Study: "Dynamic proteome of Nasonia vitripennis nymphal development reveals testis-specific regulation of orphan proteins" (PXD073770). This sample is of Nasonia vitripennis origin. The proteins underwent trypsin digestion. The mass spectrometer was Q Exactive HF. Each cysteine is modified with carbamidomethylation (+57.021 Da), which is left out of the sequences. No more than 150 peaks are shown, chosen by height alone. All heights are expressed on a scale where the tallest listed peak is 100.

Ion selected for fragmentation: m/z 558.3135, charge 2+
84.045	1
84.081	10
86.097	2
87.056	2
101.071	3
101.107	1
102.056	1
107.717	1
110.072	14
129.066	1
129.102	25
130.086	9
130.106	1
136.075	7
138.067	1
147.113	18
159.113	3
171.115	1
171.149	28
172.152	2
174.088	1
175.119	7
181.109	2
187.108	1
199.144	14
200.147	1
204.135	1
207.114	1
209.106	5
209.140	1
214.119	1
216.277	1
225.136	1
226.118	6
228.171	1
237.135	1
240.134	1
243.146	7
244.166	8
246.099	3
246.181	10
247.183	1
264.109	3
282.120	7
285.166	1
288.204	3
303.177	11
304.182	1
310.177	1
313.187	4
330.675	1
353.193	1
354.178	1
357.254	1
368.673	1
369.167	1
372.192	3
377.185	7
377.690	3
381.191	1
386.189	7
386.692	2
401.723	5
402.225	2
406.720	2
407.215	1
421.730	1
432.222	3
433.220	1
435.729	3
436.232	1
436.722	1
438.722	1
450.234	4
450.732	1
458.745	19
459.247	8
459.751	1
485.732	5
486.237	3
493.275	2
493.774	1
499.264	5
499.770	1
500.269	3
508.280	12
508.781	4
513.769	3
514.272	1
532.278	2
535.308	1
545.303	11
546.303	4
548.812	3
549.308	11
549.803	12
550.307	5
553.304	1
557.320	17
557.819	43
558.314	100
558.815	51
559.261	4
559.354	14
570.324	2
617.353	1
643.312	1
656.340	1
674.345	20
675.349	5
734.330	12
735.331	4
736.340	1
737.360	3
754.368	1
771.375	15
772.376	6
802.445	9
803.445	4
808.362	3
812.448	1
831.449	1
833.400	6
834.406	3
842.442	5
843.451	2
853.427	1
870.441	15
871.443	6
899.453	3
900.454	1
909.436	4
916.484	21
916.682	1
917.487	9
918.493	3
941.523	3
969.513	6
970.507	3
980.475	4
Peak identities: y_1 (175.119) | y_2 (303.177) | y_3 (432.222) | y_4 (545.303) | y_5 (674.345) | y_6 (802.445) | y_6^2+ (401.723) | y_7 (916.484) | y_7^2+ (458.745) | y_8^2+ (508.280) | b_2 (199.144) | b_3 (313.187) | b_5 (570.324) | b_7 (812.448) | y_5-H2O (656.340) | y_7-NH3 (899.453) | y_7-NH3^2+ (450.234) | a_2 (171.149) | parent-H2O^2+ (548.812) | internal-KELE (500.269) | imm. E-H2O (84.045) | imm. K-NH3 (84.081) | imm. L/I (86.097) | imm. N (87.056) | imm. Q (101.071) | imm. K (101.107) | imm. E (102.056) | a_2 13C (172.152) | b_2 13C (200.147) | y_2 13C (304.182) | y_6^2+ 13C (402.225) | y_7-NH3^2+ 13C (450.732) | y_7^2+ 13C (459.247) | y_7^2+ 13C2 (459.751) | y_8^2+ 13C (508.781) | y_4 13C (546.303) | y_5 13C (675.349) | y_6 13C (803.445) | y_7-NH3 13C (900.454) | y_7 13C (917.487) | y_7 13C2 (918.493)
Interpretation: VVNKELEQR selected as M+1
Confidence in the match: 90%
Intensity explained: 30% | Residues whose order the peaks leave open: none
Looks chimeric with: QRVDGSQVVK (2+), giving y_1 (147.113) | y_2 (246.181) | b_2 (285.166) | b_4 (499.264) | b_6 (643.312) | b_7 (771.375) | b_8 (870.441) | b_9 (969.513)